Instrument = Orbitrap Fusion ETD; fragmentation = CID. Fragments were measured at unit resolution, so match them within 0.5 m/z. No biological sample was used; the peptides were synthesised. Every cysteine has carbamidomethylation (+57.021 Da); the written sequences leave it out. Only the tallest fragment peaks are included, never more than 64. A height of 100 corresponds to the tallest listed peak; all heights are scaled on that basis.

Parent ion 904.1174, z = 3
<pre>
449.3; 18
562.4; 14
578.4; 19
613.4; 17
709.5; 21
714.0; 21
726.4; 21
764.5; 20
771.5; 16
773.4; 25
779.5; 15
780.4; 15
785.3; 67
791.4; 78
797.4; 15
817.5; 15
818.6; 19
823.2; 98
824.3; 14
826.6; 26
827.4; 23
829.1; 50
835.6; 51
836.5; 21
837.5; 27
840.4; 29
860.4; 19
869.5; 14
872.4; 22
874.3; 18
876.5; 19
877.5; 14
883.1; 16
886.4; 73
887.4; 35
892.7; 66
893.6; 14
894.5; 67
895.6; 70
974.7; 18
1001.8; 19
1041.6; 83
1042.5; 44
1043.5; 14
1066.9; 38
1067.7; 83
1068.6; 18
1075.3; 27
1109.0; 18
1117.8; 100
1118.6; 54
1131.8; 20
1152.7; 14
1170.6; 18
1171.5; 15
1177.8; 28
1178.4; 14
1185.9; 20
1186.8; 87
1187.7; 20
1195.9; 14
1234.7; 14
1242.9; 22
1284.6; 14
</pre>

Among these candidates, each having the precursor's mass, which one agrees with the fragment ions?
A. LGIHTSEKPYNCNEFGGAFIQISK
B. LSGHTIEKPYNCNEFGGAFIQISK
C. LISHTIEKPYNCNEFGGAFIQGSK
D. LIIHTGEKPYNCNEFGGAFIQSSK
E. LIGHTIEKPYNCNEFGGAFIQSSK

LIIHTGEKPYNCNEFGGAFIQSSK, labeled D. Per candidate, the matched b and y ions number 4 for A, 4 for B, 3 for C, 24 for D and 20 for E.

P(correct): 99%
Fragment annotation: 449.3 (y4), 562.4 (y5), 709.5 (y6), 780.4 (y7), 837.5 (y8), 894.5 (y9), 1041.6 (y10), 1170.6 (y11), 1284.6 (y12), 1066.9 (y19++), 1117.8 (y20++), 791.4 (y21+++), 1242.9 (y22++), 829.1 (y22+++), 578.4 (b5), 764.5 (b7), 892.7 (b8), 1152.7 (b10), 835.6 (b14++), 1001.8 (b18++), 1075.3 (b19++), 1131.8 (b20++), 1195.9 (b21++), 876.5 (y9-H2O), 714.0 (b12++ or y13-H2O++), 826.6 (b14-H2O++ or b22+++), 893.6 (b8 isotope), 1042.5 (y10 isotope), 1171.5 (y11 isotope)